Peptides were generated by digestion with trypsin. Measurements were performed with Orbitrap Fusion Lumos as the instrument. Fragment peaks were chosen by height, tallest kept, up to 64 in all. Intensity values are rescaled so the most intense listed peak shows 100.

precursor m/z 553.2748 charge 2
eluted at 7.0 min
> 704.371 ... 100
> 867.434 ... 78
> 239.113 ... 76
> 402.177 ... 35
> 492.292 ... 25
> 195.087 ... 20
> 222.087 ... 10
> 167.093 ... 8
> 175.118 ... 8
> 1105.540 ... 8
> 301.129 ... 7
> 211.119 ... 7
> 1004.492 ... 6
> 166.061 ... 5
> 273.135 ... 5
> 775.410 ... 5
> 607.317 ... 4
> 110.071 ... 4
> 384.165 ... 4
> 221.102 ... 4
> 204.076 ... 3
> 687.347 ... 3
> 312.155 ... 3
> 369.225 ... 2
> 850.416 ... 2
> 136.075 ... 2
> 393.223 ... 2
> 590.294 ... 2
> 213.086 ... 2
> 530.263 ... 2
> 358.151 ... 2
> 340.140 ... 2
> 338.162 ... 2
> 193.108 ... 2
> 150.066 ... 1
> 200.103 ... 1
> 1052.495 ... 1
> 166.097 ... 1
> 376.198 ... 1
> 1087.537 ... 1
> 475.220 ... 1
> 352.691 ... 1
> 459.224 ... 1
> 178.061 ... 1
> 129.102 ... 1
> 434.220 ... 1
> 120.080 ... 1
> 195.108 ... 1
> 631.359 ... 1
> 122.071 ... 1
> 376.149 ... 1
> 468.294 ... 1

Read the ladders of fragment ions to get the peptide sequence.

A neutral mass of 1104.535 Da follows from the precursor at m/z 553.2748 with charge 2+.

y series, C-terminal end first, starting from the mass of water plus a proton (19.018):
y1 175.118: +156.100 = R
y3 393.223: +218.105 = a gap that fits A + F (order open)
y4 492.292: +99.069 = V
y5 607.317: +115.025 = D
y6 704.371: +97.054 = P
y7 867.434: +163.063 = Y
y8 1004.492: +137.058 = H
Remaining mass between the last y ion and MH+: 101.05 = T

Reading from the N-terminal end, the b series starts at a proton (1.007):
b2 239.113: +238.106 = a gap that fits H + T (order open)
b3 402.177: +163.064 = Y

What the steps support is THYPDV(218.105 Da)R; they leave the rest open.

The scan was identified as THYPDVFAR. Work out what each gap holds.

218.105 Da is FA, whose residues add up to 218.106.
The peptide's calculated mass is 1104.535 Da.

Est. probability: 0.99
What each peak is:
m/z 110.07: immonium H
m/z 120.08: immonium F
m/z 136.08: immonium Y
m/z 175.12: y1
m/z 211.12: a2
m/z 213.09: PD internal
m/z 221.10: b2-18
m/z 239.11: b2
m/z 273.14: HY-28 internal
m/z 301.13: HY internal
m/z 312.16: PDV internal
m/z 352.69: y6^2
m/z 376.15: YPD internal
m/z 376.20: y3-17
m/z 384.17: b3-18
m/z 393.22: y3
m/z 402.18: b3
m/z 434.22: y7^2
m/z 459.22: PDVF internal
m/z 475.22: YPDV internal
m/z 492.29: y4
m/z 530.26: PDVFA internal
m/z 590.29: y5-17
m/z 607.32: y5
m/z 687.35: y6-17
m/z 704.37: y6
m/z 867.43: y7
m/z 1004.49: y8
m/z 1105.54: p